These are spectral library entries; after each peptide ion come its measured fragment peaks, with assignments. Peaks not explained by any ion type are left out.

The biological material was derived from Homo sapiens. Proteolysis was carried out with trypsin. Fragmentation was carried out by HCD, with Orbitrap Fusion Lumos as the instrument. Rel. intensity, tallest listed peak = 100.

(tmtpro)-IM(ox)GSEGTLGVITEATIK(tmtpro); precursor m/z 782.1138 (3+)
157.097	5	internal GV
231.097	5	internal TE
305.214	10	intact tag
418.298	16	b1
451.319	100	y1
564.403	35	y2
665.451	28	y3
709.386	6	b4
718.478	6	y4-H2O
736.488	24	y4
838.429	9	b5
847.519	6	y5-H2O
865.530	11	y5
895.450	7	b6
948.567	9	y6-H2O
966.578	18	y6
978.487	12	b7-H2O
996.497	18	b7
1061.650	6	y7-H2O
1079.659	8	y7
1109.581	15	b8
1166.602	33	b9
1201.672	5	b10-CH4SO
1265.671	26	b10
1378.753	10	b11
How sure: confident, 99%